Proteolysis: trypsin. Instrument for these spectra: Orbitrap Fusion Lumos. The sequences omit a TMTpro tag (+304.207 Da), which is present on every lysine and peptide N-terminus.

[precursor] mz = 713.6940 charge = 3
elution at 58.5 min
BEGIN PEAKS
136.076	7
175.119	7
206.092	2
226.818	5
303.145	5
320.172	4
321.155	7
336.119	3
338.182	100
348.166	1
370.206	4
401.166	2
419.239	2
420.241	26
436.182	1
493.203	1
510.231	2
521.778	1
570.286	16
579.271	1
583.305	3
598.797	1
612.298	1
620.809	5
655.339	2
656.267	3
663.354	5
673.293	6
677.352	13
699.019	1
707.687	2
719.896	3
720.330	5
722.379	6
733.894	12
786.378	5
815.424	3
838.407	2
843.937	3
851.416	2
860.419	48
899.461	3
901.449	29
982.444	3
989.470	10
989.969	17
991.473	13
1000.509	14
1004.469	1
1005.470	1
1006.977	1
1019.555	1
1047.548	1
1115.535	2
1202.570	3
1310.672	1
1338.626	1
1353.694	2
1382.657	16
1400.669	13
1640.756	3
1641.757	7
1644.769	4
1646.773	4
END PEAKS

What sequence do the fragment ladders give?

From precursor m/z 713.6940 and charge 3+, the neutral mass comes to 2138.060 Da.

Start at 19.018 (water plus a proton) and follow the y series from the C-terminus:
y1 175.119: +156.101 = R
y2 338.182: +163.063 = Y
y4 510.231: +172.049 = a gap that could be D + G
y5 673.293: +163.062 = Y
y6 786.378: +113.085 = L/I
y7 899.461: +113.083 = L/I
y8 1000.509: +101.048 = T
y9 1115.535: +115.026 = D
y10 1202.570: +87.035 = S
y12 1400.669: +198.099 = a gap that could be P + T
Gap between the last y ion and the whole peptide (MH+): 738.40 = a gap of unknown composition

Series: b; read from: N-terminus; start: a proton (1.007):
b1 420.241: +419.234 = D with the terminal +304.21
b2 583.305: +163.064 = Y
b(n) 1353.694: +770.389 = a gap of unknown composition

Joining the ladders at b 583.305 and y 1400.669: 156.10 = R

The steps fix DYR[198.099 Da]SDTLLY[172.049 Da]YR, where a mass stands for residues that they leave open. L stands for leucine or isoleucine, which have the same mass.

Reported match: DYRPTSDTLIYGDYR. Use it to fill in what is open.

PT weighs 198.100, for the gap of 198.099.
GD weighs 172.048, for the gap of 172.049.
The peptide's calculated mass is 2138.060 Da.

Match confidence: high, 99%
Peak labels: y1 +R at 175.119, y2 +Y at 338.182, y4 +GD at 510.231, y5 +Y at 673.293, y6 +I at 786.378, y7 +L at 899.461, y8 +T at 1000.509, y9 +D at 1115.535, y10 +S at 1202.570, y12 +PT at 1400.669, y14^2+ +YR at 860.419, b1 +D at 420.241, b2 +Y at 583.305, b3^2+ +R at 370.206, b7^2+ at 570.286, b8^2+ +T at 620.809, b9 +L at 1353.694, b9^2+ at 677.352, b10^2+ +I at 733.894, b11^2+ +Y at 815.424, b12^2+ +G at 843.937, b13^2+ +D at 901.449, y2-H2O at 320.172, y2-NH3 at 321.155, y3-NH3 at 436.182, y4-NH3 at 493.203, y5-NH3 at 656.267, y12-H2O at 1382.657, y14-H2O^2+ at 851.416, b3-NH3 at 722.379, b8-NH3^2+ at 612.298, precursor-H2O^3+ at 707.687, int(YGD) at 336.119, int(PTSD) at 401.166, imm. Y at 136.076